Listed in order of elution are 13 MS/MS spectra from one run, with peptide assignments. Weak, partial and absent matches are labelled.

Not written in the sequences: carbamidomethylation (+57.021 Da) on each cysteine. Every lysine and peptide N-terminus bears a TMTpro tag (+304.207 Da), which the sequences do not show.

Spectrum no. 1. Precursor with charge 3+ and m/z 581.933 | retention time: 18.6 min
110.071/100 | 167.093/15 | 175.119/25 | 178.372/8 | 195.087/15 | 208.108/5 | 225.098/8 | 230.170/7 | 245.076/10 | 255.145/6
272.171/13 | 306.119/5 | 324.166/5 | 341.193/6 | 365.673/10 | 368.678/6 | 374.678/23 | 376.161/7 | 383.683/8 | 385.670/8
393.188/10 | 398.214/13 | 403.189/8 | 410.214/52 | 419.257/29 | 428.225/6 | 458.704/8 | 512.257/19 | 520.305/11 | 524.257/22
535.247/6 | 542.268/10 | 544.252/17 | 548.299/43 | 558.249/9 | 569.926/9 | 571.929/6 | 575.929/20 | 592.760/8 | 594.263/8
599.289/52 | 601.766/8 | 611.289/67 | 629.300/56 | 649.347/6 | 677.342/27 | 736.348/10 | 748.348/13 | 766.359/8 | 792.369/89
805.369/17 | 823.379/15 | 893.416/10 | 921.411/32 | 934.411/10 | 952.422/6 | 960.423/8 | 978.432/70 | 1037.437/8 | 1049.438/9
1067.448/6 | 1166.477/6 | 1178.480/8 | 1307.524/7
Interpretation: NEEDEGHSNSS[Dehydrated]PR (0.85); else something else (0.15)
Bond coverage: 12 of 12 | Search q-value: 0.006 | Protein: Heterogeneous nuclear ribonucleoprotein D0 (Hnrnpd, Q60668) | Position in protein: 73-85
Annotated peaks: 110.07 = H immonium, 167.09 = internal GH-28, 175.12 = y1, 195.09 = internal GH, 225.10 = internal HS, 245.08 = internal ED, 255.15 = y2-17, 272.17 = y2, 324.17 = y3-17, 341.19 = y3, 374.68 = y7-18^2+, 383.68 = y7^2+, 403.19 = y8-18^2+, 410.21 = y4-18, 419.26 = b1, 428.23 = y4, 520.31 = a2, 524.26 = y5-18, 542.27 = y5, 548.30 = b2, 558.25 = b7^2+, 575.93 = precursor-18^3+, 592.76 = b8-18^2+, 601.77 = b8^2+, 611.29 = y6-18, 629.30 = y6, 649.35 = a3, 677.34 = b3, 748.35 = y7-18, 766.36 = y7, 792.37 = b4, 805.37 = y8-18, 823.38 = y8, 893.42 = a5, 921.41 = b5, 934.41 = y9-18, 952.42 = y9, 960.42 = b6-18, 978.43 = b6, 1049.44 = y10-18, 1067.45 = y10, 1178.48 = y11-18, 1307.52 = y12-18

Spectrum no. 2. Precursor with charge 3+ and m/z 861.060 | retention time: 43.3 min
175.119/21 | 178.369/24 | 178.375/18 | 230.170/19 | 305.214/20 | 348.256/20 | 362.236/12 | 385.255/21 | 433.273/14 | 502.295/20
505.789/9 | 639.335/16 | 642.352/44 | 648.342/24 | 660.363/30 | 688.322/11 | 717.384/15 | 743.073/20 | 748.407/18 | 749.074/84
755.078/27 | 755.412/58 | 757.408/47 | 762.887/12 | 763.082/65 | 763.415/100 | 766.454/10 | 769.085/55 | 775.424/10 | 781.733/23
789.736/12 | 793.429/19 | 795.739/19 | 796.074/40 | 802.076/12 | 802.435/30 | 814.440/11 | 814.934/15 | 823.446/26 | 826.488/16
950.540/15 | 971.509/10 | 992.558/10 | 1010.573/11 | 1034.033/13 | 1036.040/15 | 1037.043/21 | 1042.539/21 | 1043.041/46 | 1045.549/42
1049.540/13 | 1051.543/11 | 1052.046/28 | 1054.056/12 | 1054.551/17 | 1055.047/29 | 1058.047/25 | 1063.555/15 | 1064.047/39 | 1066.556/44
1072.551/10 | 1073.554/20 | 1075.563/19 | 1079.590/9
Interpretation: GAS[Phospho]AS[Phospho]PQGRQS[Phospho]PSPSTRPIR (0.50); else GAS[Phospho]ASPQGRQS[Phospho]PS[Phospho]PSTRPIR (0.15); else GASAS[Phospho]PQGRQS[Phospho]PS[Phospho]PSTRPIR (0.05); else GAS[Phospho]AS[Phospho]PQGRQSPS[Phospho]PSTRPIR (0.05); else something else (0.25)
The fragments leave the site open.
Annotated peaks for the first candidate: 175.12 = y1, 305.21 = intact tag, 362.24 = b1, 385.26 = y3, 433.27 = b2, 502.30 = b3-98, 505.79 = y9^2+, 823.45 = y15-98^2+, 826.49 = y7, 992.56 = y9-18, 1010.57 = y9, 1079.59 = y10-98

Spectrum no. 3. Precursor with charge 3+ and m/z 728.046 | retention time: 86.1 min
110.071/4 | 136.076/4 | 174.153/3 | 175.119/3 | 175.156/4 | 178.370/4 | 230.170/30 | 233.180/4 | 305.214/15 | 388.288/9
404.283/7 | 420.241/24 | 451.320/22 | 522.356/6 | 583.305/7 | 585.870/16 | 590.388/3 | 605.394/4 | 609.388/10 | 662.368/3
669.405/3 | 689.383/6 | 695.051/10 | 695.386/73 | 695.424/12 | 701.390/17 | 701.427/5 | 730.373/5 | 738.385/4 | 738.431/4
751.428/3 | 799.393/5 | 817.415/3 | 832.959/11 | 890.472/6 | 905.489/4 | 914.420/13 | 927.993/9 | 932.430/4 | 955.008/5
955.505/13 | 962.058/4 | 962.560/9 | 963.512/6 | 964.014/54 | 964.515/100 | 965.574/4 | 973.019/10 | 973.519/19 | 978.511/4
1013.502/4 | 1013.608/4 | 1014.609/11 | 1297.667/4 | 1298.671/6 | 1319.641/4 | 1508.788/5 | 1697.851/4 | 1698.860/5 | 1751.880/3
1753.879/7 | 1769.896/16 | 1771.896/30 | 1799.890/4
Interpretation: DYFS[Phospho]DKESAK (0.99)
Bond coverage: 8 of 9 | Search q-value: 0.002 | Protein: Bcl-2-associated transcription factor 1 (Bclaf1, Q8K019) | Position in protein: 380-389
Annotated peaks: 136.08 = Y immonium, 305.21 = intact tag, 420.24 = b1, 451.32 = y1, 522.36 = y2, 583.31 = b2, 585.87 = y5^2+, 609.39 = y3, 695.39 = precursor-98^3+, 730.37 = b3, 738.39 = b7-98^2+, 738.43 = y4, 751.43 = y8-98^2+, 799.39 = b4-98, 817.42 = b9-98^2+, 832.96 = y9-98^2+, 914.42 = b5-98

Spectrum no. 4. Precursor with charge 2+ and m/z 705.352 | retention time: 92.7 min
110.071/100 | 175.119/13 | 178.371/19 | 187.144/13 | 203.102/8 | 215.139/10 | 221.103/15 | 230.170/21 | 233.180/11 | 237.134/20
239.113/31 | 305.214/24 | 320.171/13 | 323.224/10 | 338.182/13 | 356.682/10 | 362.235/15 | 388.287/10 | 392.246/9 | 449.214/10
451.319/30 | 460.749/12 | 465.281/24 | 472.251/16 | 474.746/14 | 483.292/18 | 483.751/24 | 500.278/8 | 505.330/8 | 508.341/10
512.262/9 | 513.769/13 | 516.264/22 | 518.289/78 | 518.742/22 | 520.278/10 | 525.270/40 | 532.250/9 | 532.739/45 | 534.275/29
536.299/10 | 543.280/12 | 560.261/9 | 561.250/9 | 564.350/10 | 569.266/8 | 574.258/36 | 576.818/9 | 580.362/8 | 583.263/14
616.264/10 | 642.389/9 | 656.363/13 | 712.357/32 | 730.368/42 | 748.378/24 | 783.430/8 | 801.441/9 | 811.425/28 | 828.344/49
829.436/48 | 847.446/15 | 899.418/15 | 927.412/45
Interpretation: GSS[Phospho]PDVHTLL (0.80); else GS[Phospho]SPDVHTLL (0.20)
The fragments leave the site open.
Protein: Caveolae-associated protein 1 (Cavin1, O54724) | Position in protein: 366-375
Annotated peaks for the first candidate: 110.07 = H immonium, 187.14 = internal TL-28, 215.14 = internal TL, 221.10 = internal HT-18, 237.13 = internal VH, 239.11 = internal HT, 305.21 = intact tag, 320.17 = internal VHT-18, 338.18 = internal VHT, 362.24 = b1, 449.21 = internal PDVH, 465.28 = y4-18, 483.29 = y4, 483.75 = b7-98^2+, 518.29 = b3-98, 532.74 = b7^2+, 534.28 = b8-98^2+, 564.35 = y5-18, 574.26 = b8-18^2+, 583.26 = b8^2+, 616.26 = b3, 656.36 = precursor-98^2+, 730.37 = b5-98, 828.34 = b5, 829.44 = b6-98, 899.42 = a6, 927.41 = b6

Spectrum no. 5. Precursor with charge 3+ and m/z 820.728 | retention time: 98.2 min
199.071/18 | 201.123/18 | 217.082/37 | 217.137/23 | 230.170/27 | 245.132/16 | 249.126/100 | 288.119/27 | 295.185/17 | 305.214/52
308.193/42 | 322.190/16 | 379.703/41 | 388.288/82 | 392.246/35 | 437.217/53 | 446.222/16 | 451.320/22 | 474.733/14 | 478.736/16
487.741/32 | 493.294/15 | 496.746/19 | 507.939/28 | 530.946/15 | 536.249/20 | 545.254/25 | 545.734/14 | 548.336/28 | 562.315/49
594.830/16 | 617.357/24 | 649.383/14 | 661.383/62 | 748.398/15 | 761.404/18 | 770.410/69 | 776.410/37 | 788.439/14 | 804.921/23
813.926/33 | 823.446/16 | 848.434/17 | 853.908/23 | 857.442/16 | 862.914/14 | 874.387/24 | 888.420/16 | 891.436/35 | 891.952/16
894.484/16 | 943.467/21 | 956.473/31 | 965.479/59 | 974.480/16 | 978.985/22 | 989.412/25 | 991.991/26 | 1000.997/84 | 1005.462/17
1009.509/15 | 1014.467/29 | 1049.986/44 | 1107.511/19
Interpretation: STS[Phospho]VDDTDKSSSEAIMV (0.98)
Bond coverage: 8 of 16 | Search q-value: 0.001 | Protein: Cordon-bleu protein-like 1 (Cobll1, Q3UMF0) | Position in protein: 364-380
Annotated peaks: 199.07 = internal DT-18, 217.08 = internal DT, 217.14 = internal IM-28, 245.13 = internal IM, 249.13 = y2, 288.12 = internal SEA, 305.21 = intact tag, 392.25 = b1, 493.29 = b2, 548.34 = internal DK, 562.32 = b3-98, 649.38 = internal TDK, 661.38 = b4-98, 770.41 = b9-98^2+, 776.41 = b5-98, 813.93 = b10-98^2+, 853.91 = b10-18^2+, 857.44 = b11-98^2+, 862.91 = b10^2+, 874.39 = b5, 891.44 = b6-98, 965.48 = b13-98^2+, 989.41 = b6, 1001.00 = b14-98^2+, 1005.46 = b13-18^2+, 1014.47 = b13^2+, 1049.99 = b14^2+, 1107.51 = b8-98

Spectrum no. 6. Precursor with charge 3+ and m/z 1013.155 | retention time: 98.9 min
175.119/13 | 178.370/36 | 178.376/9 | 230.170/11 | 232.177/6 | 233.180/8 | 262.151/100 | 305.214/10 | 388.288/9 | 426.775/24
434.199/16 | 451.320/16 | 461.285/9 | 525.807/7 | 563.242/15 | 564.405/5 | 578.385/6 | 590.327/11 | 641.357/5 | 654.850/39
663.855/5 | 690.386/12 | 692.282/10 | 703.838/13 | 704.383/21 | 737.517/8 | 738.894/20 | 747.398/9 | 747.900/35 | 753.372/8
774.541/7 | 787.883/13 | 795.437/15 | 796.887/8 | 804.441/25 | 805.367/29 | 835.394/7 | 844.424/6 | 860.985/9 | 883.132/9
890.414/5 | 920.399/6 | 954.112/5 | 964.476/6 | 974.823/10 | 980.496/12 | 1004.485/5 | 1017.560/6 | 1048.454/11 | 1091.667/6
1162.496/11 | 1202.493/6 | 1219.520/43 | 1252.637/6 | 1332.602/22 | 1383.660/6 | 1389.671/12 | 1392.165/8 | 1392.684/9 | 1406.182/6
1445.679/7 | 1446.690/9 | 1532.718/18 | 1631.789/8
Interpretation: KDSEEEVS[Phospho]LLGNQDIEEGN[Deamidated]SR (0.75); else something else (0.25)
Annotated peaks: 175.12 = y1, 262.15 = y2, 305.21 = intact tag, 426.78 = b2^2+, 434.20 = y4, 461.29 = b3-18^2+, 525.81 = b4-18^2+, 563.24 = y5, 590.33 = b5-18^2+, 654.85 = b6-18^2+, 663.86 = b6^2+, 692.28 = y6, 704.38 = b7-18^2+, 737.52 = b1, 747.90 = b8-98^2+, 787.88 = b8-18^2+, 796.89 = b8^2+, 804.44 = b9-98^2+, 805.37 = y7, 844.42 = b9-18^2+, 860.99 = b10-98^2+, 920.40 = y8, 980.50 = precursor-98^3+, 1048.45 = y9, 1162.50 = y10, 1202.49 = y11-17, 1219.52 = y11, 1332.60 = y12, 1445.68 = y13, 1446.69 = y13 13C

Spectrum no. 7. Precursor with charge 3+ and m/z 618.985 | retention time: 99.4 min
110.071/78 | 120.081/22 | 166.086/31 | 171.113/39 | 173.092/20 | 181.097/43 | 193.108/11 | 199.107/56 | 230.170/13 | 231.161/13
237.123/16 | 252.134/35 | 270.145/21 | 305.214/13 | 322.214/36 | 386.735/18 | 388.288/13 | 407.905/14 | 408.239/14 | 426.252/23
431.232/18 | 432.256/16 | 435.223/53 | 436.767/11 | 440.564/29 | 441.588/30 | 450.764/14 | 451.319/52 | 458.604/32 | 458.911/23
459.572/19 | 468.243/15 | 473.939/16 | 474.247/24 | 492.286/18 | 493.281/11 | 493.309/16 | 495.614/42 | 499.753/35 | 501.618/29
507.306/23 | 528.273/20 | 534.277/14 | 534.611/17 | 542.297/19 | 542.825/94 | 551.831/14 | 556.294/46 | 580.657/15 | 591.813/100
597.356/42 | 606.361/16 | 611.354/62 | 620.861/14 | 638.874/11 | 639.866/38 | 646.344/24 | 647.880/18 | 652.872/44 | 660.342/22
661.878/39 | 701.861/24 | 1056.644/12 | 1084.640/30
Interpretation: RLS[Phospho]EQLAHTPTAF (0.99)
Bond coverage: 8 of 12 | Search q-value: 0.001 | Protein: Phosphatidylinositol 4-kinase beta (Pi4kb, Q8BKC8) | Position in protein: 509-521
Annotated peaks: 110.07 = H immonium, 120.08 = F immonium, 166.09 = y1, 171.11 = internal TP-28, 173.09 = internal TA, 181.10 = internal TP-18, 199.11 = internal TP, 231.16 = b1^2+, 237.12 = y2, 252.13 = internal PTA-18, 270.15 = internal PTA, 305.21 = intact tag, 322.21 = b3-98^2+, 386.74 = b4-98^2+, 435.22 = y4, 450.76 = b5-98^2+, 499.75 = b5^2+, 507.31 = b6-98^2+, 542.83 = b7-98^2+, 556.29 = b6^2+, 591.81 = b7^2+, 611.35 = b8-98^2+, 660.34 = b8^2+, 661.88 = b9-98^2+, 701.86 = b9-18^2+, 1084.64 = b7-98

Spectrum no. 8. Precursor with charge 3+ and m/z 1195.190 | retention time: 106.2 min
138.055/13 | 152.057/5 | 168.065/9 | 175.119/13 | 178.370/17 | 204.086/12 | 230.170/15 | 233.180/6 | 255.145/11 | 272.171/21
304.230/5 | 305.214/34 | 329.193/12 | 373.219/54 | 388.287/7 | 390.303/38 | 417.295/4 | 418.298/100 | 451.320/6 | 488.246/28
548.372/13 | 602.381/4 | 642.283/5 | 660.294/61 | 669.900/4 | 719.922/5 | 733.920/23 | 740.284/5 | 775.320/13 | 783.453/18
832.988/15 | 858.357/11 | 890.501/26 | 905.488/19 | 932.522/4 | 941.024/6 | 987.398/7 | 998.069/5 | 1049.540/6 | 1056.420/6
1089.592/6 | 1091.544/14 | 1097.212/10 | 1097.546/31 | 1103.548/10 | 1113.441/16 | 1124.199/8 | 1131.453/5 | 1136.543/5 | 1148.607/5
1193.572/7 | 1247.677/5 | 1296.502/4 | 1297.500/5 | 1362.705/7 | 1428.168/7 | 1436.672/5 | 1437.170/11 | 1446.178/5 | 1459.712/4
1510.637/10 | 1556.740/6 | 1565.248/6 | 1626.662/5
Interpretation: LPSSTDKEVVDTLS[Phospho]NGS[Phospho]ET[Phospho]DGDDTPR (0.65); else LPSSTDKEVVDT[Phospho]LS[Phospho]NGSET[Phospho]DGDDTPR (0.25)
The fragments leave the site open.
Protein: Trafficking protein particle complex subunit 12 (Trappc12, Q8K2L8) | Position in protein: 112-137
Annotated peaks for the first candidate: 175.12 = y1, 255.15 = y2-17, 272.17 = y2, 305.21 = intact tag, 373.22 = y3, 390.30 = a1, 418.30 = b1, 488.25 = y4, 602.38 = b3, 642.28 = y6-18, 660.29 = y6, 733.92 = b8^2+, 775.32 = y7, 783.45 = b9^2+, 832.99 = b10^2+, 858.36 = y8-98, 890.50 = b11^2+, 905.49 = b6, 941.02 = b12^2+, 987.40 = y9-98

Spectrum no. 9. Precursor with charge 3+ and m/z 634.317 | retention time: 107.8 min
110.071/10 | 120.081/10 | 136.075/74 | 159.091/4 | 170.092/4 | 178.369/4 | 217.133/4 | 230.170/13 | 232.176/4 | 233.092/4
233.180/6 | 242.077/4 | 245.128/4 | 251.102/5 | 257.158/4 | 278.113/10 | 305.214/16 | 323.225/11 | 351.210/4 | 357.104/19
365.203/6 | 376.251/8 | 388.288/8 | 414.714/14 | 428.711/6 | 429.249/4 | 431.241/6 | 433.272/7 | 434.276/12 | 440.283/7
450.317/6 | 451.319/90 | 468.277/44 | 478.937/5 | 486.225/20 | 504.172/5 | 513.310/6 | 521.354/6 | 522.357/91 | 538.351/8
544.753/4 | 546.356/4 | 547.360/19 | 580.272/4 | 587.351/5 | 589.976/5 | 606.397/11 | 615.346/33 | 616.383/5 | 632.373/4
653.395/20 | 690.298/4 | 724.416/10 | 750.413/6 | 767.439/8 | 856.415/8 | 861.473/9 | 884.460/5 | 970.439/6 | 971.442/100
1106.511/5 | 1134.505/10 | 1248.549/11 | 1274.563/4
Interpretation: YFDS[Dehydrated]GDYNMAK (0.75); else YFD[Dehydrated]SGDYNMAK (0.10); else something else (0.15)
The fragments leave the site open.
Annotated peaks for the first candidate: 120.08 = F immonium, 136.08 = Y immonium, 242.08 = internal DS[Dehydrated]G, 278.11 = internal YN, 305.21 = intact tag, 357.10 = internal DS[Dehydrated]GD, 440.28 = a1, 451.32 = y1, 468.28 = b1, 522.36 = y2, 587.35 = a2, 615.35 = b2, 653.40 = y3, 750.41 = y4-17, 767.44 = y4, 856.42 = b5, 971.44 = b6, 1106.51 = a7, 1134.51 = b7, 1248.55 = b8

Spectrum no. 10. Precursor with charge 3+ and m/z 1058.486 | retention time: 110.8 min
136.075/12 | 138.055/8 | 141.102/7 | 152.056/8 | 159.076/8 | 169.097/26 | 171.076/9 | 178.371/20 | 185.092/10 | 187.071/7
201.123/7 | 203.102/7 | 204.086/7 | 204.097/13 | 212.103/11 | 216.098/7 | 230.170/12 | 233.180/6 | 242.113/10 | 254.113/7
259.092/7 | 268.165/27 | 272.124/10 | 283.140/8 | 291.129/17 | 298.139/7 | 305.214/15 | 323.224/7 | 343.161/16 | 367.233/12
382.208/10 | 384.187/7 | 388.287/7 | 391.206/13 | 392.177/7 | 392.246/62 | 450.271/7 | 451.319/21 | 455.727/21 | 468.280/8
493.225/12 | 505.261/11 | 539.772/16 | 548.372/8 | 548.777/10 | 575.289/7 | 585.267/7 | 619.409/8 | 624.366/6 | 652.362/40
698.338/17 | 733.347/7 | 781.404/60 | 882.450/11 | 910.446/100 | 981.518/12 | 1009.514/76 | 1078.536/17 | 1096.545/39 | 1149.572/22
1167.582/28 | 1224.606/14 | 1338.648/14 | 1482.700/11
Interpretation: SPYEEVSAGNGSSSLS[Phospho]YTNPAVVTTSAN (0.25); else SPYEEVSAGNGSSS[Phospho]LSYTNPAVVTTSAN (0.25); else SPYEEVSAGNGSSSLSYT[Phospho]NPAVVTTSAN (0.25); else SPYEEVSAGNGSS[Phospho]SLSYTNPAVVTTSAN (0.15)
The fragments leave the site open.
Protein: Mucin-1 (Muc1, Q02496) | Position in protein: 602-629
Annotated peaks for the first candidate: 136.08 = Y immonium, 141.10 = internal PA-28, 159.08 = internal SA, 169.10 = internal PA, 185.09 = internal TT-18, 187.07 = y2-17, 201.12 = internal SL, 203.10 = internal TT, 204.10 = y2, 212.10 = internal NP, 216.10 = internal TN, 259.09 = internal EE, 268.17 = internal PAV, 283.14 = internal NPA, 291.13 = y3, 305.21 = intact tag, 367.23 = internal PAVV, 382.21 = internal NPAV, 384.19 = internal TNPA, 392.18 = y4, 392.25 = b1, 468.28 = internal PAVVT, 493.23 = y5, 624.37 = a3, 652.36 = b3, 781.40 = b4, 882.45 = a5, 910.45 = b5, 981.52 = a6, 1009.51 = b6, 1078.54 = b7-18, 1096.55 = b7, 1149.57 = b8-18, 1167.58 = b8, 1224.61 = b9, 1338.65 = b10, 1482.70 = b12

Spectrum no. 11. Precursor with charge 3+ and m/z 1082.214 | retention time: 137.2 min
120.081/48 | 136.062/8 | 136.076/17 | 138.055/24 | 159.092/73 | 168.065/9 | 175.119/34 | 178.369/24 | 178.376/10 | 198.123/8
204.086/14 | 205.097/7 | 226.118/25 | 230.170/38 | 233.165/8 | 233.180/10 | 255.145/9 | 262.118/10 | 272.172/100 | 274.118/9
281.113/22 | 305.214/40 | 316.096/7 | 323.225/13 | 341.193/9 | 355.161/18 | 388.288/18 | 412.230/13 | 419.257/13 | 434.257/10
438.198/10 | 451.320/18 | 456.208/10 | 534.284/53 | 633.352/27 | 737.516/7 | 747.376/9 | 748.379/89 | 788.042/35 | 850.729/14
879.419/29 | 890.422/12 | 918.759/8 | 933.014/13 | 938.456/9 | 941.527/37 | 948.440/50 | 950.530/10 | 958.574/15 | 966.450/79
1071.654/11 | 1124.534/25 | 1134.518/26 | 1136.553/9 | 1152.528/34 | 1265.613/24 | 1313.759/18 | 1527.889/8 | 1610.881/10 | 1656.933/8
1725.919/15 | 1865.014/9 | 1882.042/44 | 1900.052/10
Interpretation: NDVDMSWIPQETLNQINKAS[Phospho]PR (0.99)
Bond coverage: 10 of 21 | Protein: Translocon-associated protein subunit alpha (Ssr1, Q9CY50) | Position in protein: 249-270
Annotated peaks: 159.09 = W immonium, 175.12 = y1, 198.12 = internal PQ-28, 226.12 = internal PQ, 255.15 = y2-17, 272.17 = y2, 274.12 = internal SW, 305.21 = intact tag, 341.19 = y3-98, 355.16 = internal PQE, 412.23 = y4-98, 419.26 = b1, 456.21 = internal PQET, 534.28 = b2, 633.35 = b3, 748.38 = b4, 879.42 = b5, 938.46 = a6, 941.53 = y14-98^2+, 948.44 = b6-18, 958.57 = y6-98, 966.45 = b6, 1071.65 = y7-98, 1124.53 = a7, 1134.52 = b7-18, 1152.53 = b7, 1265.61 = b8, 1313.76 = y9-98, 1527.89 = y11-98, 1656.93 = y12-98, 1882.04 = y14-98

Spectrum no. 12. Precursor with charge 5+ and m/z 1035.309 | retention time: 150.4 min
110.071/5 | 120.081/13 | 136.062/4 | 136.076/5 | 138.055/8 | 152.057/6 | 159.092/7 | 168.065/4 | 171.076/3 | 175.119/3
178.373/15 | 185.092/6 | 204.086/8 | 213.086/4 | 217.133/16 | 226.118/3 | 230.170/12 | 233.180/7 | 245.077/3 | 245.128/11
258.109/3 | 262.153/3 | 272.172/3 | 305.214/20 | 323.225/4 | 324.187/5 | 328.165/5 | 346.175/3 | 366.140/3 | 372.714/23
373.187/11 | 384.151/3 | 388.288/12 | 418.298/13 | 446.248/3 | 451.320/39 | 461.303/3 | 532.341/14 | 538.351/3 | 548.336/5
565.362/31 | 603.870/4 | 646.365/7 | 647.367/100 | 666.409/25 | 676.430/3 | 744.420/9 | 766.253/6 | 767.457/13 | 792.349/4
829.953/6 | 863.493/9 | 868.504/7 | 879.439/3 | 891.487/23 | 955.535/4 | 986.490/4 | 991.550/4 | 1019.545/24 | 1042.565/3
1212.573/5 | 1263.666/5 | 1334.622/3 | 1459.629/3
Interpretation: LNDPFQPFPGNDS[Phospho]PKEKDPDMFCDPFTSSTTTNK picked at isotope +1 (0.80); else LNDPFQPFPGNDSPKEKDPDMFCDPFT[Phospho]SSTTTNK picked at isotope +1 (0.10); else something else (0.10)
The fragments leave the site open.
Protein: Epidermal growth factor receptor substrate 15 (Eps15, P42567) | Position in protein: 804-837
Annotated peaks for the first candidate: 120.08 = F immonium, 185.09 = internal DP-28, 213.09 = internal DP, 217.13 = internal PF-28, 226.12 = internal QP, 245.13 = internal PF, 305.21 = intact tag, 328.17 = internal PFT-18, 346.18 = internal PFT, 373.19 = internal PFQ, 384.15 = internal PGND, 418.30 = b1, 451.32 = y1, 532.34 = b2, 548.34 = y2-17, 565.36 = y2, 647.37 = b3, 666.41 = y3, 744.42 = b4, 766.25 = internal PDMFCD, 767.46 = y4, 863.49 = a5, 868.50 = y5, 891.49 = b5, 955.54 = y6, 991.55 = a6, 1019.55 = b6, 1042.57 = y7, 1263.67 = b8

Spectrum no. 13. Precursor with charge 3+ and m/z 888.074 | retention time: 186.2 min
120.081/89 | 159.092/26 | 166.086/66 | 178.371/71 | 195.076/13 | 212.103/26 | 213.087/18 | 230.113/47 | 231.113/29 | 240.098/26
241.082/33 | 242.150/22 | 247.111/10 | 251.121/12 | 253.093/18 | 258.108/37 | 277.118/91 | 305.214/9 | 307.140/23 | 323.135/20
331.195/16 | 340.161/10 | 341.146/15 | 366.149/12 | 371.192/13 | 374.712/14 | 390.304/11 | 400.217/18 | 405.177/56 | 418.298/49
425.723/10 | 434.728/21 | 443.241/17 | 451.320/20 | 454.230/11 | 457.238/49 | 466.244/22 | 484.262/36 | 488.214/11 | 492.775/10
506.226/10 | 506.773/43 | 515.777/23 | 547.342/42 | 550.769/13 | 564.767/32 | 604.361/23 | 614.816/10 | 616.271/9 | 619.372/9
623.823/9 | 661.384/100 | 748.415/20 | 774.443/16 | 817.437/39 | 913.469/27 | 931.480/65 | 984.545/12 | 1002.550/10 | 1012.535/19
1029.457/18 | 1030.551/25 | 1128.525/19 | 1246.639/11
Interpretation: IEGGSS[Phospho]NVFSMFEQTQIQEF (0.90)
Bond coverage: 8 of 19 | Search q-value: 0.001
Annotated peaks: 120.08 = F immonium, 166.09 = y1, 212.10 = internal QT-18, 230.11 = internal QT, 240.10 = internal EQ-18, 242.15 = internal QI, 258.11 = internal EQ, 277.12 = y2-18, 305.21 = intact tag, 366.15 = internal FSM, 371.19 = internal IQE, 390.30 = a1, 405.18 = y3-18, 418.30 = b1, 506.23 = internal FEQT, 547.34 = b2, 604.36 = b3, 661.38 = b4, 748.42 = b5, 817.44 = b6-98, 931.48 = b7-98, 1029.46 = b7, 1030.55 = b8-98, 1128.53 = b8

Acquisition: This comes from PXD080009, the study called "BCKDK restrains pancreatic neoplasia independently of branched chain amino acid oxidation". This one is from Mus musculus. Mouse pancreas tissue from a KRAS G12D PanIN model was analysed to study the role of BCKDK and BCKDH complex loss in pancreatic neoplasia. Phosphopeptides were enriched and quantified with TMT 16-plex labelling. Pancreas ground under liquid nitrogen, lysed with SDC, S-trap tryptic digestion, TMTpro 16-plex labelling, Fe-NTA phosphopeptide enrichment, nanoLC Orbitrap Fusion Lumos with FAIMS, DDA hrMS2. Protease used: trypsin. Instrument and fragmentation method: Orbitrap Fusion Lumos, HCD.